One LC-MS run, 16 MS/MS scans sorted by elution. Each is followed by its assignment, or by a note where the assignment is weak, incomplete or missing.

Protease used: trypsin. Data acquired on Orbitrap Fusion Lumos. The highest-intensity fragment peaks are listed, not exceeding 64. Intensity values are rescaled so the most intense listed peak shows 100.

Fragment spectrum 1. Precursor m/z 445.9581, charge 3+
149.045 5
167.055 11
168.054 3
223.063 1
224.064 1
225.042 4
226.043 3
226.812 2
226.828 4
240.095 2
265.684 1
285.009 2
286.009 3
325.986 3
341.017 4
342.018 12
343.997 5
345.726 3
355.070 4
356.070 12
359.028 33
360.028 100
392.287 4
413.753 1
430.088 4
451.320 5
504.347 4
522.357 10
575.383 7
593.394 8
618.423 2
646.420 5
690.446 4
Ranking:
1) K[TMTpro]AAAPAAK[TMTpro]	90%
2) [TMTpro]-KAAAPAAK[TMTpro]	5%
The peaks do not settle the modification site.
Precursor error: -0.5 ppm
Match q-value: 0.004
Peak labels for the leading candidate: 345.726 y4^2 | 451.320 y1 | 504.347 b2 | 522.357 y2 | 575.383 b3 | 593.394 y3 | 618.423 a4 | 646.420 b4 | 690.446 y4

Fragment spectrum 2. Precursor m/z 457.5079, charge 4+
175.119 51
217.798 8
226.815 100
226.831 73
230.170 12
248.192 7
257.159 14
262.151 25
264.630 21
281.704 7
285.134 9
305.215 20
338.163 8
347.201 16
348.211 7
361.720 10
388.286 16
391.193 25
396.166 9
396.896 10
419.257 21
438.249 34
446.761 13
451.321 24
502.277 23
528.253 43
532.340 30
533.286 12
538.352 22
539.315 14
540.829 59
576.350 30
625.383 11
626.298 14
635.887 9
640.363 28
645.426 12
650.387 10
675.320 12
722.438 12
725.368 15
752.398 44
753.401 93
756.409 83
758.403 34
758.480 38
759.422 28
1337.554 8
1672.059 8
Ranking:
1) [TMTpro]-IK[TMTpro]DDAFHESR via the M+1 peak	99%
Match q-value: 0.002
Peak labels: 175.119 y1 | 262.151 y2 | 264.630 y4^2 | 305.215 whole tag | 338.163 y5^2 | 391.193 y3 | 528.253 y4 | 540.829 b4^2 | 576.350 b5^2 | 675.320 y5

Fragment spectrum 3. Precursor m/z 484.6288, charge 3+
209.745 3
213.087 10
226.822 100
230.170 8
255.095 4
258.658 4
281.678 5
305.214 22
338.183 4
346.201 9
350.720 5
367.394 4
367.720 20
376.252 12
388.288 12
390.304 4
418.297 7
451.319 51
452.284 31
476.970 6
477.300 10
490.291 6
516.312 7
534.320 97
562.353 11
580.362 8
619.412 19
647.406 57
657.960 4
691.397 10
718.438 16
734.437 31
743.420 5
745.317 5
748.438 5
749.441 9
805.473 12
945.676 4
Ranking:
1) [TMTpro]-ATGLAAT[Dehydrated]EK[TMTpro]	85%
Precursor error: +0.3 ppm
Peak labels: 213.087 int T[Dehydrated]E | 281.678 y2-H2O^2 | 305.214 whole tag | 367.720 y4^2 | 376.252 b1 | 451.319 y1 | 477.300 b2 | 516.312 b3-H2O | 534.320 b3 | 562.353 y2-H2O | 580.362 y2 | 619.412 a4 | 647.406 b4 | 718.438 b5 | 734.437 y4 | 805.473 y5

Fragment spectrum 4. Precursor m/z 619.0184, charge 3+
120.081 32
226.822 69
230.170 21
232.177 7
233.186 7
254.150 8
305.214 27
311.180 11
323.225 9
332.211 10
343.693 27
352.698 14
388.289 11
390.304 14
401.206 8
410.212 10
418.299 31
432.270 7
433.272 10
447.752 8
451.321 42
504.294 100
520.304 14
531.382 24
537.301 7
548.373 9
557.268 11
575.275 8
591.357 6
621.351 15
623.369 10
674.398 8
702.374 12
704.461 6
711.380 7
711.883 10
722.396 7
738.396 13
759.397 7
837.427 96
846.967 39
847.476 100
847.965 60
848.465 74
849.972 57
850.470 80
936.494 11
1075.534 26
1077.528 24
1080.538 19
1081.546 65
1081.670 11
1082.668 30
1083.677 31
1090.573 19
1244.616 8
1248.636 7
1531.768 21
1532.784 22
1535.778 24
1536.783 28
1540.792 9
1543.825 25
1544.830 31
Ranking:
1) [TMTpro]-LISN[Deamidated]DLRDGDK[TMTpro]	90%
Precursor error: -0.5 ppm
Peak labels: 305.214 whole tag | 390.304 a1 | 418.299 b1 | 447.752 y5^2 | 451.321 y1 | 504.294 y6^2 | 531.382 b2 | 623.369 y3 | 738.396 y4 | 848.465 b5

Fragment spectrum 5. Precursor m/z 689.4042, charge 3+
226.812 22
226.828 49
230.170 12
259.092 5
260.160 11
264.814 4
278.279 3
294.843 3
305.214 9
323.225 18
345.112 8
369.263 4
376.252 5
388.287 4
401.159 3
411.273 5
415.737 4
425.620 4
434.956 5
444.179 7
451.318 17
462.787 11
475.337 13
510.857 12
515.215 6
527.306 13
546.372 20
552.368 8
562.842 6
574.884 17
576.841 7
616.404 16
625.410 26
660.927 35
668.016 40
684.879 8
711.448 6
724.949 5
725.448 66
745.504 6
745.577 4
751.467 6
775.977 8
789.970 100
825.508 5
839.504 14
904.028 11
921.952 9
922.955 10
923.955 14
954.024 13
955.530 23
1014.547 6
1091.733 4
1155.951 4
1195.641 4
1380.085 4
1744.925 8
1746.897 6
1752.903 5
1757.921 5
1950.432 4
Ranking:
1) [TMTpro]-K[TMTpro]LVAAGTAEEVEIQ	99%
Precursor error: -0.4 ppm
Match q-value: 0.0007
Peak labels: 259.092 int EE | 260.160 y2 | 305.214 whole tag | 369.263 b1^2 | 475.337 b3^2 | 510.857 b4^2 | 546.372 b5^2 | 574.884 b6^2 | 616.404 b7-H2O^2 | 625.410 b7^2 | 660.927 b8^2 | 725.448 b9^2 | 789.970 b10^2 | 839.504 b11^2 | 904.028 b12^2 | 1091.733 b5

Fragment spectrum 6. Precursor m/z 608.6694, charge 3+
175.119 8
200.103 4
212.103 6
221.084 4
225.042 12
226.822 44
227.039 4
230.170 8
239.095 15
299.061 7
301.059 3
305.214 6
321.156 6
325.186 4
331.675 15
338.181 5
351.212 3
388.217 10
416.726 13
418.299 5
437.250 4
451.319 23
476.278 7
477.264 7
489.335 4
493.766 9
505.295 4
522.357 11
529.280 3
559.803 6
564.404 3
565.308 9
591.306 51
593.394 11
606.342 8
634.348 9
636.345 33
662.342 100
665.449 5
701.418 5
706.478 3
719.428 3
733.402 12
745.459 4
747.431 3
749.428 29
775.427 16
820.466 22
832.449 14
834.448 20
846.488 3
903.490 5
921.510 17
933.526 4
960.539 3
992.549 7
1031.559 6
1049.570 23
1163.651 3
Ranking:
1) [TMTpro]-GNN[Deamidated]ALGATALAQVYR	55%
2) [TMTpro]-GN[Deamidated]NALGATALAQVYR	40%
The peaks do not settle the modification site.
Peak labels for the leading candidate: 175.119 y1 | 200.103 int AQ | 305.214 whole tag | 321.156 y2-NH3 | 338.181 y2 | 437.250 y3 | 476.278 b2 | 565.308 y4 | 591.306 b3 | 634.348 a4 | 636.345 y5 | 662.342 b4 | 747.431 a5 | 749.428 y6 | 775.427 b5 | 820.466 y7 | 832.449 b6 | 903.490 b7 | 921.510 y8 | 992.549 y9 | 1031.559 y10-H2O | 1049.570 y10

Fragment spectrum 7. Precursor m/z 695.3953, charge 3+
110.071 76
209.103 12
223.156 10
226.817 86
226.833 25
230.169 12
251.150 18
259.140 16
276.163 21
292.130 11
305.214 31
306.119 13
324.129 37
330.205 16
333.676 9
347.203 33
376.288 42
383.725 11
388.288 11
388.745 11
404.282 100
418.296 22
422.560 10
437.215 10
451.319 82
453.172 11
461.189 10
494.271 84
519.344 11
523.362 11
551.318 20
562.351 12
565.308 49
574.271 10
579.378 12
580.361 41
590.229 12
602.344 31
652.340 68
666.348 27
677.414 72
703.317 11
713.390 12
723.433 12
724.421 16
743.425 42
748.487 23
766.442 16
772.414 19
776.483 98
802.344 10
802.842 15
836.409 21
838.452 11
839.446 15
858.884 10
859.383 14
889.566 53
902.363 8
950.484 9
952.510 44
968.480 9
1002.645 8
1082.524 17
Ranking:
1) [TMTpro]-ITTGVLLNEDGSQ[Deamidated]K[TMTpro]	90%
Precursor error: -0.8 ppm
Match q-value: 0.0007
Peak labels: 305.214 whole tag | 418.296 b1 | 451.319 y1 | 519.344 b2 | 562.351 y2-H2O | 580.361 y2 | 677.414 b4 | 724.421 y4 | 748.487 a5 | 776.483 b5 | 839.446 y5 | 889.566 b6 | 950.484 y6-H2O | 968.480 y6 | 1002.645 b7 | 1082.524 y7

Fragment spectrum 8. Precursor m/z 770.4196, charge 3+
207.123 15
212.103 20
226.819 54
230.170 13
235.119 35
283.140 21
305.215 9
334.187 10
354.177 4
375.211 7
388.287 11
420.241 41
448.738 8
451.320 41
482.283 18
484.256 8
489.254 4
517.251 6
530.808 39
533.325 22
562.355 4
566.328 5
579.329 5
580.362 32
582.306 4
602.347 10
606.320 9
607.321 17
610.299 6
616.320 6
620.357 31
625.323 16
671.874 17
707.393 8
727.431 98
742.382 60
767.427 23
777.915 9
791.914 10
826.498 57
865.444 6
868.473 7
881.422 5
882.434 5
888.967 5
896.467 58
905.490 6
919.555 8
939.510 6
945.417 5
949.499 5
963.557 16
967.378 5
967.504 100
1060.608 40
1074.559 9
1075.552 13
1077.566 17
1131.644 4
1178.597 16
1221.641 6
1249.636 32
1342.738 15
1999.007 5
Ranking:
1) [TMTpro]-DISFEAPNAPHVFQ[Deamidated]K[TMTpro]	99%
Precursor error: +0.9 ppm
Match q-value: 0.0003
Peak labels: 207.123 int PH-CO | 212.103 int PN | 235.119 int PH | 283.140 int APN | 305.215 whole tag | 334.187 int PHV | 354.177 int APNA | 420.241 b1 | 451.320 y1 | 482.283 y5^2 | 517.251 int PNAPH | 530.808 y6^2 | 533.325 b2 | 562.355 y2-H2O | 566.328 y7^2 | 580.362 y2 | 602.347 b3-H2O | 610.299 int PHVFQ[Deamidated] | 616.320 int PNAPHV | 620.357 b3 | 671.874 y9^2 | 707.393 y10^2 | 727.431 y3 | 742.382 b11^2 | 767.427 b4 | 791.914 b12^2 | 826.498 y4 | 865.444 b13^2 | 868.473 a5 | 888.967 y13^2 | 896.467 b5 | 939.510 a6 | 949.499 b6-H2O | 963.557 y5 | 967.504 b6 | 1060.608 y6 | 1131.644 y7 | 1178.597 b8 | 1221.641 a9 | 1249.636 b9 | 1342.738 y9

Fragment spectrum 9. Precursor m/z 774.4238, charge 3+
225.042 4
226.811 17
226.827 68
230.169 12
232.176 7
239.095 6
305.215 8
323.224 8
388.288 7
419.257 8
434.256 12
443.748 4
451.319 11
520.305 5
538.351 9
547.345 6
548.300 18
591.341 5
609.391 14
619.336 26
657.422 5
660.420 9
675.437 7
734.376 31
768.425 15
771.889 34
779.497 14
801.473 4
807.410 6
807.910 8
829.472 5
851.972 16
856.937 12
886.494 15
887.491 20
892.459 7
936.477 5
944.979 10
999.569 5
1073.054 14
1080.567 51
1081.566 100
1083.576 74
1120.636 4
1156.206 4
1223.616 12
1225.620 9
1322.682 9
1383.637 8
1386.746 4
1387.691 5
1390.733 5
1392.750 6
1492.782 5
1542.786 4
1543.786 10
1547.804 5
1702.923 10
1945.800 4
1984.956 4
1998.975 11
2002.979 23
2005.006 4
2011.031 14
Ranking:
1) [TMTpro]-NEAPLGIVYGSDAVASK[TMTpro] with a sodium ion in place of a proton (+21.982 Da) (unlocalised)	90%
Peak labels: 305.215 whole tag | 419.257 b1 | 451.319 y1 | 520.305 a2 | 538.351 y2 | 548.300 b2 | 591.341 a3 | 609.391 y3 | 619.336 b3 | 768.425 prec-H2O^3 | 779.497 y5 | 801.473 a5 | 829.472 b5 | 851.972 y14^2 | 886.494 b6 | 887.491 y15^2 | 999.569 b7 | 1223.616 y9 | 1322.682 y10 | 1492.782 y12 | 1542.786 b12 | 1702.923 y14

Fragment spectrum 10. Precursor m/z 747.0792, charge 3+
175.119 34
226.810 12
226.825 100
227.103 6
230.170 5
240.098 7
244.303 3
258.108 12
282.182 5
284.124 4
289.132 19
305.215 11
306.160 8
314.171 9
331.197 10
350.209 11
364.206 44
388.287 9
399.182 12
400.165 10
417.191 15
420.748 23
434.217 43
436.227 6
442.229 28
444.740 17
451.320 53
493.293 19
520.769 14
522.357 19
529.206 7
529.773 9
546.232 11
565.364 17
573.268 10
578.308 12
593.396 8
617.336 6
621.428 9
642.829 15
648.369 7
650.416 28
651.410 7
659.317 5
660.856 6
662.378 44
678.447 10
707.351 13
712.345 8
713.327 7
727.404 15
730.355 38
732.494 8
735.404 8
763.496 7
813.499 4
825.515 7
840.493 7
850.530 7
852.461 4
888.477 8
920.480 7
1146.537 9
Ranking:
1) [TMTpro]-TSPHLWEEEFLNK[TMTpro] via the M+1 peak	90%
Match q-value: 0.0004
Peak labels: 305.215 whole tag | 364.206 b4^2 | 420.748 b5^2 | 451.320 y1 | 493.293 b2 | 565.364 y2 | 578.308 b7^2 | 642.829 b8^2 | 678.447 y3 | 707.351 b9^2 | 727.404 b4 | 825.515 y4 | 840.493 b5

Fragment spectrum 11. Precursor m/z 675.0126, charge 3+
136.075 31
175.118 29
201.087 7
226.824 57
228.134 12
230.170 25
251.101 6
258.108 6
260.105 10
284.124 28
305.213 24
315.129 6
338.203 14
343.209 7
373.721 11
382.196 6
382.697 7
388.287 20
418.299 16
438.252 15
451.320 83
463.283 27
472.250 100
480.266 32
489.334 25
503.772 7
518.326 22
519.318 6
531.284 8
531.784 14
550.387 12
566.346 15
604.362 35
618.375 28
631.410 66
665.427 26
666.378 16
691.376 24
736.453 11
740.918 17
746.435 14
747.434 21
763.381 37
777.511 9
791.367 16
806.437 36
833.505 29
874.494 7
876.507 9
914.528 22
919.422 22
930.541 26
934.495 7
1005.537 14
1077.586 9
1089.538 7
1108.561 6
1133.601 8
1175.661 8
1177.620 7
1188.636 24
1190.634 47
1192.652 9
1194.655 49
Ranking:
1) [TMTpro]-LGEAMQAVQFGN[Deamidated]PAER	95%
Precursor error: -0.3 ppm
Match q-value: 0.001
Peak labels: 175.118 y1 | 258.108 int GEA | 284.124 int N[Deamidated]PA | 305.213 whole tag | 418.299 b1 | 472.250 y4 | 604.362 b3 | 791.367 y7 | 806.437 b5 | 919.422 y8 | 934.495 b6 | 1005.537 b7 | 1089.538 y10

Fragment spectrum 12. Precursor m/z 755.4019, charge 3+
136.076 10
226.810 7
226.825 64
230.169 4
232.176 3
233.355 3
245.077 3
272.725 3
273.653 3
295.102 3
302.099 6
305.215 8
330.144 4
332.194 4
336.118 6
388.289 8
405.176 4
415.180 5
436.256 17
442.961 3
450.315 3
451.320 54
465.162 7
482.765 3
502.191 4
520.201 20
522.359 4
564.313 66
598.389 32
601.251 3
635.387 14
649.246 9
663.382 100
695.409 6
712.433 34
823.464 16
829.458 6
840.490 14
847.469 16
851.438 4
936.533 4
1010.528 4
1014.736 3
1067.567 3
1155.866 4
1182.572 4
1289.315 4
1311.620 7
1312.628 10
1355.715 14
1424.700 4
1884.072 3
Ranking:
1) [TMTpro]-MQVPSYGDELQNFK[TMTpro]	99%
Precursor error: +1.5 ppm
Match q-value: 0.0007
Peak labels: 136.076 imm. Y | 245.077 int DE | 302.099 int GDE | 305.215 whole tag | 336.118 int YGD | 405.176 int PSYG | 415.180 int GDEL | 436.256 b1 | 451.320 y1 | 465.162 int YGDE | 520.201 int PSYGD | 564.313 b2 | 598.389 y2 | 635.387 a3 | 649.246 int PSYGDE | 663.382 b3 | 695.409 y3-NH3 | 712.433 y3 | 823.464 y4-NH3 | 829.458 b5-H2O | 840.490 y4 | 847.469 b5 | 1010.528 b6 | 1182.572 b8 | 1311.620 b9 | 1312.628 b9 isotope | 1424.700 b10

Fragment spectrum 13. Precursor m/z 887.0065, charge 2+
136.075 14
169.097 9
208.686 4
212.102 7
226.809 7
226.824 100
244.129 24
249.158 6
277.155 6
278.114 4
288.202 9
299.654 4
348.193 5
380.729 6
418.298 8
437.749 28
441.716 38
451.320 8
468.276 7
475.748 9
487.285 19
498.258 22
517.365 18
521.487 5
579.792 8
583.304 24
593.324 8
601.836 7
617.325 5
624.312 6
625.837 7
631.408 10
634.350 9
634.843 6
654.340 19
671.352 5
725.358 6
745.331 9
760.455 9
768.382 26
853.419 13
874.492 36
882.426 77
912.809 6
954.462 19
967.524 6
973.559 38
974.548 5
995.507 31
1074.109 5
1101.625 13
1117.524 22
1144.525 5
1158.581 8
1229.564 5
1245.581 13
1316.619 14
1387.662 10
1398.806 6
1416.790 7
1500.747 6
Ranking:
1) [TMTpro]-LVNENVQTTLIPAG	99%
Precursor error: -1.1 ppm
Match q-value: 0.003
Peak labels: 244.129 y3 | 418.298 b1 | 517.365 b2 | 631.408 b3 | 760.455 b4 | 874.492 b5 | 973.559 b6 | 1101.625 b7 | 1398.806 b10-H2O | 1416.790 b10

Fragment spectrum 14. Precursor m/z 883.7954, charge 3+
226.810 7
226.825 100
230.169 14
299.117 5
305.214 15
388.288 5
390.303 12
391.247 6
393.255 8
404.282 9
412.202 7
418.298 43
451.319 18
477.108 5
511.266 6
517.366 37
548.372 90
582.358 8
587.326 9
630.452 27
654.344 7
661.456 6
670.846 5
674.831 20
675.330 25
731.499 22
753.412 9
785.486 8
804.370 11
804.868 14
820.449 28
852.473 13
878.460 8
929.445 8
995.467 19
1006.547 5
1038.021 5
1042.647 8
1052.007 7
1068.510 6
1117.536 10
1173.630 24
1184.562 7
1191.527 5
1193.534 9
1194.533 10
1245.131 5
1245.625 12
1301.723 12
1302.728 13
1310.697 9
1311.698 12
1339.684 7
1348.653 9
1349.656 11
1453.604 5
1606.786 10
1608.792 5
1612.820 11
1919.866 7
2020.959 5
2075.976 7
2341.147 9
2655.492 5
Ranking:
1) [TMTpro]-LVITPVDGSDPYEEMIPK[TMTpro] with a potassium ion in place of a proton (+37.956 Da); the site is not settled	90%
Peak labels: 305.214 whole tag | 390.303 a1 | 418.298 b1 | 451.319 y1 | 517.366 b2 | 548.372 y2 | 630.452 b3 | 661.456 y3 | 674.831 y8^2 | 675.330 y8^2 isotope | 731.499 b4 | 804.370 y11^2 | 804.868 y11^2 isotope | 1042.647 b7 | 1301.723 b10 | 1302.728 b10 isotope | 1348.653 y8 | 1349.656 y8 isotope

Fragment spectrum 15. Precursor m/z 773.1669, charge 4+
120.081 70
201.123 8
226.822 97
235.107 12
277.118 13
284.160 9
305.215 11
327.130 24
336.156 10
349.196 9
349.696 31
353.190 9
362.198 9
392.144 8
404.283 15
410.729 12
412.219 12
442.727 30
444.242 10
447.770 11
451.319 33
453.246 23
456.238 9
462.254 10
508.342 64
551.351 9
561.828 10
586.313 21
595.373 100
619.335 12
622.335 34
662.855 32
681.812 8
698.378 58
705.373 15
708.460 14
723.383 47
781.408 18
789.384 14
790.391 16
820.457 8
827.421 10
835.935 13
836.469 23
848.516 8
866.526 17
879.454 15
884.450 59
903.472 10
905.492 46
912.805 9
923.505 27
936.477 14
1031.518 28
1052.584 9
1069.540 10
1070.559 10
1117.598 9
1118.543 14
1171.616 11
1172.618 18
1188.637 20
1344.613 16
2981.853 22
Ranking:
1) [TMTpro]-STETLSFTPDNINADISLGTLSGK[TMTpro]	90%
Precursor error: -1.3 ppm
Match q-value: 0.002
Peak labels: 120.081 imm. F | 305.215 whole tag | 327.130 int PDN | 336.156 int SFT | 451.319 y1 | 508.342 y2 | 595.373 y3 | 622.335 b3 | 705.373 b4-H2O | 708.460 y4 | 723.383 b4 | 836.469 b5 | 848.516 y6-H2O | 866.526 y6 | 905.492 b6-H2O | 923.505 b6 | 1070.559 b7 | 1171.616 b8

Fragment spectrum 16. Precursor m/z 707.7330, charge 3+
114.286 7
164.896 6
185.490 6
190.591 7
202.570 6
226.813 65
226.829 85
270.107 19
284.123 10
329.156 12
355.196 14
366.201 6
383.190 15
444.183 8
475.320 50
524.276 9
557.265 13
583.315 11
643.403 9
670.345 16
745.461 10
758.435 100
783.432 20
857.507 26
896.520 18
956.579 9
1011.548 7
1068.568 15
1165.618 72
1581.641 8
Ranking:
1) [TMTpro]-GLPADVVPGDILLLDD[Dehydrated]GR	85%
Precursor error: -1.4 ppm
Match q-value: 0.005
Peak labels: 270.107 int PGD | 284.123 int PAD | 329.156 y3 | 383.190 int PADV | 444.183 y4 | 475.320 b2 | 557.265 y5 | 583.315 y11^2 | 643.403 b4 | 670.345 y6 | 758.435 b5 | 783.432 y7 | 857.507 b6 | 896.520 y8 | 956.579 b7 | 1011.548 y9 | 1068.568 y10 | 1165.618 y11